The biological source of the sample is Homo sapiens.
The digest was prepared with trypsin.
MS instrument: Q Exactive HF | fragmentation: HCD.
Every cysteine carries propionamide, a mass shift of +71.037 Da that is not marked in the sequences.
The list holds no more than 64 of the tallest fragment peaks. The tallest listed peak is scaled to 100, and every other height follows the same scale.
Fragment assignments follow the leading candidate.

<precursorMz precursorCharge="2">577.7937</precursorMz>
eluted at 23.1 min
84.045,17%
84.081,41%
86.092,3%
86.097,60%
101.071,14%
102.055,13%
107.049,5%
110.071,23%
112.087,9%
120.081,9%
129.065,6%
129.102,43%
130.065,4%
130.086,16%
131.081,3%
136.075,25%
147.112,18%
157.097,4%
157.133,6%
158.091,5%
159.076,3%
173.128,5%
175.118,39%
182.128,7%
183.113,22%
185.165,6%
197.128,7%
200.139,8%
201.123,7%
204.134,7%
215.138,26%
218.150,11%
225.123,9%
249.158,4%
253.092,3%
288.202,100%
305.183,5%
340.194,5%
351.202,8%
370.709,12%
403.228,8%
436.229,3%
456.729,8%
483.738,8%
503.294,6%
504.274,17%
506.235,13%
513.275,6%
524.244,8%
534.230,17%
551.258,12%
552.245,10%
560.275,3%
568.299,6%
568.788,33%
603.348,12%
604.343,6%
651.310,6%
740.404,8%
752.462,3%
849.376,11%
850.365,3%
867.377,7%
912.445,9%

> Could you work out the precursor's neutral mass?
Applying (m/z − 1.00728) × 2 yields 1153.573 Da.

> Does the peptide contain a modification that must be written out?
The answer is yes: deamidation on N8.

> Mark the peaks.
y1 = 175.118 | y2 = 288.202 | y3 = 403.228 | y4 = 504.274 | y5 = 603.348 | y6 = 740.404 | y6^2 = 370.709 | y8 = 912.445 | y8^2 = 456.729 | y9^2 = 513.275 | b5 = 552.245 | b6 = 651.310 | b8 = 867.377 | y1-NH3 = 158.091 | b2-H2O = 225.123 | b5-H2O = 534.230 | b8-H2O = 849.376 | b8-NH3 = 850.365 | a1 = 102.055 | a2 = 215.138 | a5 = 524.244 | parent-H2O^2 = 568.788 | internal-VT-CO = 173.128 | internal-VT-H2O = 183.113 | internal-VT = 201.123 | internal-DH = 253.092 | imm. E-H2O = 84.045 | imm. L/I = 86.097 | imm. H = 110.071 | imm. R-NH3 = 112.087

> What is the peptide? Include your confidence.
ELGDHVTN[+0.9840]LR (99%)

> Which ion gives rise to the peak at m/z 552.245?
The annotation at m/z 552.245 is b5, which stands for the first 5 residues (ELGDH), charge 1+.

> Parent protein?
Ferritin heavy chain (FTH1, P02794), residues 148 to 157.

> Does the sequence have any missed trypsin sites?
There are none.